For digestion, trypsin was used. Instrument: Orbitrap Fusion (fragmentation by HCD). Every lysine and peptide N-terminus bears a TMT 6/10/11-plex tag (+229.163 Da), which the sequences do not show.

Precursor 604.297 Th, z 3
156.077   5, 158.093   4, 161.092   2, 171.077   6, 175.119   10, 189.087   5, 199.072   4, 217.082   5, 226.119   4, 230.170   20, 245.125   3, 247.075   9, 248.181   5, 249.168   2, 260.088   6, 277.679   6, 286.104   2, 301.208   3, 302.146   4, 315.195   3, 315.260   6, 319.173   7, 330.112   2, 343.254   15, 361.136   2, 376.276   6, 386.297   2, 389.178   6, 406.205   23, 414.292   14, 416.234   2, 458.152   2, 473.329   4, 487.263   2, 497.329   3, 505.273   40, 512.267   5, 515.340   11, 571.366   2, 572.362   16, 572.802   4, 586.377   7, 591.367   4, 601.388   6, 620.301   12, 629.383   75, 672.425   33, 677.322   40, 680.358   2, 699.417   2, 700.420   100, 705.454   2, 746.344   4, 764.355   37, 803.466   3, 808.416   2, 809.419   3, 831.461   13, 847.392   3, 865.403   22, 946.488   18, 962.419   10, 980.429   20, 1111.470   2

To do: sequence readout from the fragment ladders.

At charge 3+, a precursor m/z of 604.297 gives a neutral mass of 1809.869 Da.

From a start of water plus a proton (19.018), the y ions read from the C-terminal end:
y1 175.119: +156.101 = R
y3 319.173: +144.054 = perhaps G + S (order unknown)
y4 406.205: +87.032 = S
y5 505.273: +99.068 = V
y6 620.301: +115.028 = D
y7 677.322: +57.021 = G
y8 764.355: +87.033 = S
y9 865.403: +101.048 = T
y10 980.429: +115.026 = D
y11 1111.470: +131.041 = M
From the last y ion to the whole peptide (MH+): 699.41 = residues not identified by this step

Reading from the N-terminal end, the b series starts at a proton (1.007):
b1 343.254: +342.247 = L/I with the terminal +229.16
b2 414.292: +71.038 = A
b3 515.340: +101.048 = T
b4 572.362: +57.022 = G
b5 629.383: +57.021 = G
b6 700.420: +71.037 = A
b7 831.461: +131.041 = M
b8 946.488: +115.027 = D

The steps fix LATGGAMDTSGDVS[144.054 Da]R, where a mass stands for residues that they leave open. I and L are not distinguished.

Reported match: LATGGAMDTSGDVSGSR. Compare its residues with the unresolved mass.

144.054 = GS (calculated 144.053)
Its calculated mass is 1809.873 Da, and the precursor gives 1809.869.

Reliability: confident, 99%
Identified fragments: b6 at 700.420, b5 at 629.383, y5 at 505.273, y7 at 677.322, y8 at 764.355, a6 at 672.425, y4 at 406.205, y9 at 865.403, cleaved tag at 230.170, y10 at 980.429, b8 at 946.488, b4 at 572.362, b1 at 343.254, b2 at 414.292, b7 at 831.461, y6 at 620.301, b3 at 515.340, y10-H2O at 962.419, y1 at 175.119, internal MD at 247.075, y3 at 319.173, y4-NH3 at 389.178, internal TS-H2O at 171.077, a1 at 315.260, a5 at 601.388, internal SGD at 260.088, internal TS at 189.087, internal DT at 217.082, internal DT-H2O at 199.072, y1-NH3 at 158.093, y8-H2O at 746.344, y3-NH3 at 302.146, a7 at 803.466, y2-NH3 at 245.125, y9-H2O at 847.392, b3-H2O at 497.329, y11 at 1111.470, y5-H2O at 487.263, a2 at 386.297, internal TS-CO at 161.092, internal DTSG at 361.136